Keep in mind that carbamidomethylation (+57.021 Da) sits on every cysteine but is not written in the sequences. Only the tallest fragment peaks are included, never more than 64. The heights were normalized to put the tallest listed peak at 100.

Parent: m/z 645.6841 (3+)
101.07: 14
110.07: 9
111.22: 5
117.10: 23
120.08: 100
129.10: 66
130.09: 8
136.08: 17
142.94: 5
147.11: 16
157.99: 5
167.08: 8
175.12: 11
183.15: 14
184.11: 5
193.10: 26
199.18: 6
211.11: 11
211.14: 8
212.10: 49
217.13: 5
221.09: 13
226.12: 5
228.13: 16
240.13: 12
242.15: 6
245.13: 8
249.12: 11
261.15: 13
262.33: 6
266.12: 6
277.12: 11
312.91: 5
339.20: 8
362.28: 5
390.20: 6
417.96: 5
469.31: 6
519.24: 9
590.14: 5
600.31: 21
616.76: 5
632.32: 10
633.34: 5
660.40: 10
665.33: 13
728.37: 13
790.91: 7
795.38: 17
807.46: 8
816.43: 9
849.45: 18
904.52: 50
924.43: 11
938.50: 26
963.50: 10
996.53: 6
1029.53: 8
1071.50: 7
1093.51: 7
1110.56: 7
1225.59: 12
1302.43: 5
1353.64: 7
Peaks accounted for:
147.11,y_1 +K
261.15,y_2 +N
816.43,y_7
963.50,y_8 +F
1110.56,y_9 +F
1225.59,y_10 +D
228.13,b_2 +VQ
469.31,b_4 +KL
129.10,y_1-H2O
130.09,y_1-NH3
211.11,b_2-NH3
339.20,b_3-NH3
807.46,b_7-H2O
101.07,Q immonium
120.08,F immonium
Top candidate: VQKLLQDFFNGRDLNK (confidence 0.99)
Mods: none | Calculated monoisotopic mass: 1934.0374 Da | Share of listed intensity explained: 35% | Bonds covered: 8 of 15 | Protein: Heat shock 70 kDa protein 1A (HSPA1A, P0DMV8) | Location: 346-361 | Neutral mass: 1934.030 Da

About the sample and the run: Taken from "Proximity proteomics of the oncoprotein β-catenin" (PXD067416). organism=Homo sapiens. Conditions of this sample: strain: HEK293T; material: cells, streptavidin pull-down of biotinylated proteins; treatment: biotin; dose: 500 µM biotin; time: 0.5 h biotin labelling; medium: DMEM with 10% fetal bovine serum. Cleavage enzyme: trypsin. Spectra from LTQ Orbitrap Velos, fragmentation method HCD.